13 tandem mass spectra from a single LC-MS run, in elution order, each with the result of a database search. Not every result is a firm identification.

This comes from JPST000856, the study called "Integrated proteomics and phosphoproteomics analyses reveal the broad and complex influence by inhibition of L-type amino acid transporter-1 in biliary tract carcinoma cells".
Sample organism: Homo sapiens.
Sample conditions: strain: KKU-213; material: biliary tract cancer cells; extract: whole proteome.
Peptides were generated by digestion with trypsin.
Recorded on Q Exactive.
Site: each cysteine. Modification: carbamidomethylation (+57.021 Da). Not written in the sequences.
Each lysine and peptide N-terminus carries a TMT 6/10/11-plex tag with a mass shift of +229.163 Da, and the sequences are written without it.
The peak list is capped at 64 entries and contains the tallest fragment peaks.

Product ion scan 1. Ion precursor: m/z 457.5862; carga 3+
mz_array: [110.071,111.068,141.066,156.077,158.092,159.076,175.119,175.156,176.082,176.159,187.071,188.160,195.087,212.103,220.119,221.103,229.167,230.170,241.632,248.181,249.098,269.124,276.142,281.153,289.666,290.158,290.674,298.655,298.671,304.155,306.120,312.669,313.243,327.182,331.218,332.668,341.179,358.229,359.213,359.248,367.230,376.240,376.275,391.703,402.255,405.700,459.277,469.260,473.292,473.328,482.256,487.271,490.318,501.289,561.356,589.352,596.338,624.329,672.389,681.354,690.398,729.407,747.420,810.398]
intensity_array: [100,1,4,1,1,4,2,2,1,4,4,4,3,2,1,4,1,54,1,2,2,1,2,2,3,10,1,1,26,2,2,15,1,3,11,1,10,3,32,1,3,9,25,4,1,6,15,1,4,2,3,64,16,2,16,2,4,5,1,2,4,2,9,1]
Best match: Q(+0.98)QHGEANK
P(correct): 0.95
Elemental formula: C52[13C]8H97N15[15N]2O19; Calculated mass: 1369.7356 Da; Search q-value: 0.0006
Fragment assignments:
110.07 imm. H
159.08 int. GE-CO
187.07 int. GE
195.09 int. HG
230.17 cleaved tag
304.16 b3-NH3++
312.67 b3++
331.22 a1
332.67 b4-NH3++
341.18 b4++
359.21 b1
359.25 y1-NH3
376.28 y1
405.70 b5++
459.28 a2
469.26 b2-H2O
473.29 y2-NH3
487.27 b2
490.32 y2
561.36 y3
596.34 a3
624.33 b3
672.39 y4-H2O
681.35 b4
690.40 y4
729.41 y5-H2O
747.42 y5
810.40 b5

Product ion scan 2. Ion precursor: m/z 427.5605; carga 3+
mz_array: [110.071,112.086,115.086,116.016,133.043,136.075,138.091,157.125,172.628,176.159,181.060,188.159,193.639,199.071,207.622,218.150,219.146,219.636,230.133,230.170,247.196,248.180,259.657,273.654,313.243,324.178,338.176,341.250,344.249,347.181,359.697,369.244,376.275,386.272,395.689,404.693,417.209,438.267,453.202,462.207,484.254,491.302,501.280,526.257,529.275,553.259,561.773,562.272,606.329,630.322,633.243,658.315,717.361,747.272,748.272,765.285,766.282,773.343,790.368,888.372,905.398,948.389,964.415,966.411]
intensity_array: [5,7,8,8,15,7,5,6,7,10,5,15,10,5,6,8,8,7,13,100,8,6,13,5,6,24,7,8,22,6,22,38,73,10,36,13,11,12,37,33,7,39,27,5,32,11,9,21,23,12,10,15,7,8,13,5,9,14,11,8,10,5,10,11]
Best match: no reliable match

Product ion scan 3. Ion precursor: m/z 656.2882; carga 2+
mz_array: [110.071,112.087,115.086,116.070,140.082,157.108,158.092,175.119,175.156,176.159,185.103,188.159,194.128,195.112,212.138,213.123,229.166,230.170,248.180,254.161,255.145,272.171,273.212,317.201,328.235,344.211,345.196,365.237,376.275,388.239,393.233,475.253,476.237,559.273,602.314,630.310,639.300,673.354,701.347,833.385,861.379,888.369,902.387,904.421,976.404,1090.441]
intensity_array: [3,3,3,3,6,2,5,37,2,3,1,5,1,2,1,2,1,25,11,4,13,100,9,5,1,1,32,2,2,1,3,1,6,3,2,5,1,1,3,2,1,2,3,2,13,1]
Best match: N(+0.98)MM(+15.99)AACDPR
P(correct): 0.95
Elemental formula: C48[13C]4H87N14[15N]O18S3; Calculated mass: 1310.5620 Da; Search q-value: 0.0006
Fragment assignments:
112.09 imm. R-NH3
157.11 y1-H2O
158.09 y1-NH3
175.12 y1
230.17 cleaved tag
254.16 y2-H2O
255.15 y2-NH3
272.17 y2
317.20 a1
345.20 b1
476.24 b2
559.27 b3-CH4SO
630.31 b4-CH4SO
701.35 b5-CH4SO
861.38 b6-CH4SO
976.40 b7-CH4SO

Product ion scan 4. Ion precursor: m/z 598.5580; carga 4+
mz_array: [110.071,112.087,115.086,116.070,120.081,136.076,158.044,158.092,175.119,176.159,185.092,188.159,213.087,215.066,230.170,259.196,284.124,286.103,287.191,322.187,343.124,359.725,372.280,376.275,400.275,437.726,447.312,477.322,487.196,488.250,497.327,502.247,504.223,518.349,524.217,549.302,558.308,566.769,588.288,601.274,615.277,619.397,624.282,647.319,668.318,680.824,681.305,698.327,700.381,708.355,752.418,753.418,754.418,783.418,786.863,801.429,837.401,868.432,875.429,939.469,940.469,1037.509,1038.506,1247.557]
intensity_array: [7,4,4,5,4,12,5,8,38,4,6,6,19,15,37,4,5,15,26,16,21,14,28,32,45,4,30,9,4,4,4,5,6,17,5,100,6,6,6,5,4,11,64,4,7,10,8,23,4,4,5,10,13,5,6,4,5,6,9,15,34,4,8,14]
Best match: RTEEEEEDLPDAQTAAK selected as M+1
P(correct): 0.99
Elemental formula: C94[13C]8H166N24[15N]2O39; Calculated mass: 2389.2015 Da; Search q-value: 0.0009
Fragment assignments:
112.09 imm. R-NH3
230.17 cleaved tag
284.12 int. PDA
376.28 y1
437.73 b5++
447.31 y2
502.25 b6++
518.35 y3
566.77 b7++
615.28 b8-H2O++
619.40 y4
624.28 b8++
680.82 b9++
786.86 b11++
1247.56 b8

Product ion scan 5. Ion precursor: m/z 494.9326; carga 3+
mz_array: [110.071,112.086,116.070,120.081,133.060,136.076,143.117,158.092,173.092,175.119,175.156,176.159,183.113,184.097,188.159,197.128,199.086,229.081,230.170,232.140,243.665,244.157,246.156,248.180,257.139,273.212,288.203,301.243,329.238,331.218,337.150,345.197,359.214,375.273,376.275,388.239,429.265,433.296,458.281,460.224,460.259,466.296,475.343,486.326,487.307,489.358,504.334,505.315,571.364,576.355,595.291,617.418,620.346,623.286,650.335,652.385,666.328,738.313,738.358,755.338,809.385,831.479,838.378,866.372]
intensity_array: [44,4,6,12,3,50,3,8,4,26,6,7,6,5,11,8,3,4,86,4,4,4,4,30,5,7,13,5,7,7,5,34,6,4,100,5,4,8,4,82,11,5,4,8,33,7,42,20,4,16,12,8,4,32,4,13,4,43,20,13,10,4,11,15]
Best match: N(+0.98)DYDQLQK
P(correct): 0.99
Elemental formula: C59[13C]8H105N13[15N]2O22; Calculated mass: 1481.7768 Da; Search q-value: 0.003
Fragment assignments:
136.08 imm. Y
230.17 cleaved tag
244.16 y2-NH3++
345.20 b1
376.28 y1
460.22 b2
486.33 y2-H2O
487.31 y2-NH3
504.33 y2
595.29 a3
617.42 y3
623.29 b3
738.31 b4
838.38 a5
866.37 b5

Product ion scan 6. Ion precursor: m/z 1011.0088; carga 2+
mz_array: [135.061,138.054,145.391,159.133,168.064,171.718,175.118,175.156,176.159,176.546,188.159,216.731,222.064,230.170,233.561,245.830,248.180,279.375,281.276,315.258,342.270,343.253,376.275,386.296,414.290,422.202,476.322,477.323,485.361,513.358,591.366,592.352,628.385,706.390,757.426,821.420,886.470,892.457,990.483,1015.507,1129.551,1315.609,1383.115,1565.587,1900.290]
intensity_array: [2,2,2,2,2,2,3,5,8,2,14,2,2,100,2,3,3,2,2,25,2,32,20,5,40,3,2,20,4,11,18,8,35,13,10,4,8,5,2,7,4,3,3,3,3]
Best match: LAVDEEENADN(+0.98)NTK
P(correct): 0.55
Other contenders: LAVDEEENADNN(+0.98)TK 0.40
These differ only in where the modification sits.
Fragment assignments for the leading candidate:
230.17 cleaved tag
315.26 a1
343.25 b1
376.28 y1
386.30 a2
414.29 b2
477.32 y2
485.36 a3
513.36 b3
591.37 y3
628.39 b4
706.39 y4
757.43 b5
821.42 y5
886.47 b6
892.46 y6
1015.51 b7
1129.55 b8
1315.61 b10

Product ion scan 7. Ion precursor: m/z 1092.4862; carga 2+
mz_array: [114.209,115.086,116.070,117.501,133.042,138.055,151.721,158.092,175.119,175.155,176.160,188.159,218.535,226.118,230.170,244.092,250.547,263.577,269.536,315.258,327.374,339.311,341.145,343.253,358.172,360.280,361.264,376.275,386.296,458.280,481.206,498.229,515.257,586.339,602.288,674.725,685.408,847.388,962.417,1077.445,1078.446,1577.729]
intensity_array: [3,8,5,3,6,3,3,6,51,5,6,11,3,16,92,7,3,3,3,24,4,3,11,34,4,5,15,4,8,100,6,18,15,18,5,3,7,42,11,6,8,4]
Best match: LN(+0.98)QVCFDDDGTSSPQDR
P(correct): 0.99
Elemental formula: C86[13C]4H139N24[15N]O36S; Calculated mass: 2182.9640 Da; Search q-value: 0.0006
Fragment assignments:
133.04 imm. C(cam)
158.09 y1-NH3
175.12 y1
226.12 int. PQ
230.17 cleaved tag
244.09 int. N(+0.98)Q
315.26 a1
341.15 int. PQD
343.25 b1
458.28 b2
498.23 y4-NH3
515.26 y4
586.34 b3
602.29 y5
685.41 b4
847.39 y8
962.42 y9
1077.45 y10
1078.45 y10 iso1

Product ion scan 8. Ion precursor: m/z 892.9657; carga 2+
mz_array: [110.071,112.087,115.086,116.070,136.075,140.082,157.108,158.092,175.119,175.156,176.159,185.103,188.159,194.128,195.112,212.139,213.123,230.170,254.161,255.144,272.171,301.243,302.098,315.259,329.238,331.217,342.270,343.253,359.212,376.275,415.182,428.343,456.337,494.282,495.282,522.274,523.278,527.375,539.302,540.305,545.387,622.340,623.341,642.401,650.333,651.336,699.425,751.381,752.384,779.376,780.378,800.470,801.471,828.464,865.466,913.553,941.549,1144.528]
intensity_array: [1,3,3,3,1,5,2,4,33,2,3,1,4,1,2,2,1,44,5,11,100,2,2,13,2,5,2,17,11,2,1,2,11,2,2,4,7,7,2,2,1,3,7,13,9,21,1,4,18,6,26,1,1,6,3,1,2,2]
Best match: ILAN(+0.98)GEIVQDDDPR
P(correct): 0.99
Elemental formula: C73[13C]4H126N19[15N]O28; Calculated mass: 1783.9155 Da; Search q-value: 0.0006
Fragment assignments:
112.09 imm. R-NH3
157.11 y1-H2O
158.09 y1-NH3
175.12 y1
230.17 cleaved tag
254.16 y2-H2O
255.14 y2-NH3
272.17 y2
302.10 int. N(+0.98)GE
315.26 a1
343.25 b1
415.18 int. N(+0.98)GEI
428.34 a2
456.34 b2
527.38 b3
642.40 b4
699.43 b5
800.47 a6
801.47 a6 iso1
828.46 b6
913.55 a7
941.55 b7

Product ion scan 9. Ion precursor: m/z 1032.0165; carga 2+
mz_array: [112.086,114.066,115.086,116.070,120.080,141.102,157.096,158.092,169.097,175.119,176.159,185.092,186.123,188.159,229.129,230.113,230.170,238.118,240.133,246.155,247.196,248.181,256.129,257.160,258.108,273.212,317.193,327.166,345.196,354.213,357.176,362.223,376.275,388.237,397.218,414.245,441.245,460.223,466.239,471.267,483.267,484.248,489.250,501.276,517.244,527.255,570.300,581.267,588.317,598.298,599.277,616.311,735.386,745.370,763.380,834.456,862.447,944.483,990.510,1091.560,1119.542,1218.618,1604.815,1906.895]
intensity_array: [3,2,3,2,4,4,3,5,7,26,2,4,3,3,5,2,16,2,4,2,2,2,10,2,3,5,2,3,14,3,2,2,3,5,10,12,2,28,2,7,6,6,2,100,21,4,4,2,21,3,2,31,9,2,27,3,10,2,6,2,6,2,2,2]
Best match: DDGVFVQEVTQN(+0.98)SPAAR
P(correct): 0.98
Elemental formula: C85[13C]4H140N23[15N]O32; Calculated mass: 2062.0170 Da
Fragment assignments:
112.09 imm. R-NH3
120.08 imm. F
141.10 int. PA-CO
157.10 int. GV
158.09 y1-NH3
169.10 int. PA
175.12 y1
185.09 int. SP
229.13 y2-NH3
230.11 int. TQ
230.17 cleaved tag
238.12 int. SPA-H2O
240.13 int. PAA
246.16 y2
256.13 int. SPA
258.11 int. QE
317.19 y3
327.17 int. SPAA
345.20 b1
357.18 int. VQE
397.22 y4-NH3
414.25 y4
460.22 b2
483.27 y5-H2O
484.25 y5-NH3
489.25 a3
501.28 y5
517.24 b3
588.32 a4
598.30 b4-H2O
599.28 y6-NH3
616.31 b4
735.39 a5
745.37 b5-H2O
763.38 b5
834.46 a6
862.45 b6
944.48 y9
990.51 b7
1091.56 a8
1119.54 b8
1218.62 b9

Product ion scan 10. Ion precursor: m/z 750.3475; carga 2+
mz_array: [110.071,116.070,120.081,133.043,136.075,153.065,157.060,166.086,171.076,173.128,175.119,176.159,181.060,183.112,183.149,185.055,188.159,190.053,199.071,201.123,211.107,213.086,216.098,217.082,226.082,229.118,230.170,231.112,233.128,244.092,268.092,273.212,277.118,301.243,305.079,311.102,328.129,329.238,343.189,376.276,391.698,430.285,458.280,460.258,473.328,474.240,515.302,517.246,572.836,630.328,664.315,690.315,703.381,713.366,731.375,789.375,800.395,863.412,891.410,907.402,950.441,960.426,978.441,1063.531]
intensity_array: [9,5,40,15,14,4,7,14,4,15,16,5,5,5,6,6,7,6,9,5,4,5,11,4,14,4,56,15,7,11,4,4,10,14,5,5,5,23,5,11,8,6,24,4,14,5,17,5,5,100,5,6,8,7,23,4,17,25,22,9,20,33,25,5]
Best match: VEGDTCSLNEF
P(correct): 0.99
Elemental formula: C60[13C]4H99N14[15N]O24S; Calculated mass: 1498.6813 Da
Fragment assignments:
120.08 imm. F
133.04 imm. C(cam)
166.09 y1
173.13 int. SL-CO
183.11 int. SL-H2O
199.07 int. DT-H2O
201.12 int. SL
216.10 int. NE-CO
217.08 int. DT
226.08 int. NE-H2O
230.17 cleaved tag
244.09 int. NE
277.12 y2-H2O
301.24 a1
329.24 b1
430.29 a2
458.28 b2
515.30 b3
630.33 b4
703.38 a5
713.37 b5-H2O
731.38 b5
863.41 a6
891.41 b6
950.44 a7
960.43 b7-H2O
978.44 b7

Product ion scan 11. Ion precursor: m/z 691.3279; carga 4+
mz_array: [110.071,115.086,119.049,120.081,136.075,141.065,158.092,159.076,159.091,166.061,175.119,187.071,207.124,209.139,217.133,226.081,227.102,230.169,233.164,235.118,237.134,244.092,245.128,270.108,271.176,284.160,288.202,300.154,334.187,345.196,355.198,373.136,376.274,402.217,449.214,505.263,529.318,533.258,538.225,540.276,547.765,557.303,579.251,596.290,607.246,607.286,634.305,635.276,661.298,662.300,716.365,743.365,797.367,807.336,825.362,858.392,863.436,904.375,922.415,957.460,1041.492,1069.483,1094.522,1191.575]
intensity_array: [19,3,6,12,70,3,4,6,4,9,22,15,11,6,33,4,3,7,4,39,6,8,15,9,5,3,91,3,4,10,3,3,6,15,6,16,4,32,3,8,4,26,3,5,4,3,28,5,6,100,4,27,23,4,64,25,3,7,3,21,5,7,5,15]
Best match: DGMEYP(+15.99)FIGEGEPHVDGEPGDLR selected as M+1
P(correct): 0.70
Other contenders: DGMEYPFIGEGEP(+15.99)HVDGEPGDLR selected as M+1 0.15
These differ only in where the modification sits.
Fragment assignments for the leading candidate:
110.07 imm. H
120.08 imm. F
136.08 imm. Y
158.09 y1-NH3
159.08 int. GE-CO
175.12 y1
187.07 int. GE
207.12 int. PH-CO
209.14 int. HV-CO
226.08 int. GEG-H2O
227.10 int. EP
230.17 cleaved tag
235.12 int. PH
237.13 int. HV
244.09 int. GEG
270.11 int. PGD
271.18 y2-NH3
288.20 y2
300.15 int. IGE
334.19 int. PHV
345.20 b1
373.14 int. GEGE
402.22 b2
449.21 int. PHVD
505.26 a3
533.26 b3
540.28 y5-NH3
547.77 y10++
557.30 y5
596.29 y11++
634.31 a4
635.28 int. PHVDGE
662.30 b4
743.37 y7
797.37 a5
825.36 b5
858.39 y8
957.46 y9
1094.52 y10
1191.58 y11

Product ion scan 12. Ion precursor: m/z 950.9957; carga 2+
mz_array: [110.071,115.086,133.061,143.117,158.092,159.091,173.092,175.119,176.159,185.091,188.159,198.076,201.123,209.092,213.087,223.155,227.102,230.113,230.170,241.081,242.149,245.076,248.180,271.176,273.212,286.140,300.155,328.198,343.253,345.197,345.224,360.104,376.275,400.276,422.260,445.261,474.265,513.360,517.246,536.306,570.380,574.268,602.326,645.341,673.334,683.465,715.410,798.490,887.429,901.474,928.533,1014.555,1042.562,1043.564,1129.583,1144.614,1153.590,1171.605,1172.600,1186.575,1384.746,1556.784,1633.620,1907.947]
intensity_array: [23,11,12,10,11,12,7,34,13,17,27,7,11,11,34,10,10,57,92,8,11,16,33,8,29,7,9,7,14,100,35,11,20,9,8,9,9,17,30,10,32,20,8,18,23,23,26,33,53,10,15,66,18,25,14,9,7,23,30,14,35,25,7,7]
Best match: N(+0.98)GDGVVDIGELQEGLR
P(correct): 0.99
Elemental formula: C77[13C]4H134N21[15N]O30; Calculated mass: 1899.9741 Da; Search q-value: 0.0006
Fragment assignments:
158.09 y1-NH3
175.12 y1
230.17 cleaved tag
271.18 y2-NH3
286.14 int. DIG
300.16 int. IGE
328.20 y3-NH3
345.20 b1
345.22 y3
474.27 y4
517.25 b3
574.27 b4
602.33 y5
645.34 a5
673.33 b5
715.41 y6
887.43 b7
901.47 y8
1014.56 y9
1129.58 y10
1186.58 b10
1384.75 y13

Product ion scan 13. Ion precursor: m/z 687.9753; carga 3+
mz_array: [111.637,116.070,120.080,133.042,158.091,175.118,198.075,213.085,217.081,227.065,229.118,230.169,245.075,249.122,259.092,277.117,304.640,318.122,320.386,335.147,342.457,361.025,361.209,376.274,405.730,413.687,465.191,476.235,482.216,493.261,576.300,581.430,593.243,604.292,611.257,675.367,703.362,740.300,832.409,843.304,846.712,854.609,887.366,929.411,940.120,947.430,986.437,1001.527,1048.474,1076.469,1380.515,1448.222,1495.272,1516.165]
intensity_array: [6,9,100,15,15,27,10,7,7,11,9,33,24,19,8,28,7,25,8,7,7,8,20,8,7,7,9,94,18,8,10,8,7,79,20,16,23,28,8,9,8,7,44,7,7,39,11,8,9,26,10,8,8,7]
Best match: MN(+0.98)QVEDEVFEEFCR
P(correct): 0.99
Elemental formula: C85[13C]4H133N20[15N]O31S2; Calculated mass: 2060.9022 Da; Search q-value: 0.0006
Fragment assignments:
120.08 imm. F
133.04 imm. C(cam)
158.09 y1-NH3
175.12 y1
217.08 int. ED-CO
227.07 int. ED-H2O
229.12 int. VE
230.17 cleaved tag
245.08 int. ED
249.12 int. FE-CO
259.09 int. EE
277.12 int. FE
318.12 y2-NH3
335.15 y2
361.21 b1
465.19 y3-NH3
476.24 b2
482.22 y3
576.30 a3
593.24 y4-H2O
604.29 b3
611.26 y4
675.37 a4
703.36 b4
740.30 y5
832.41 b5
887.37 y6
929.41 b6-H2O
947.43 b6
986.44 y7
1048.47 a7
1076.47 b7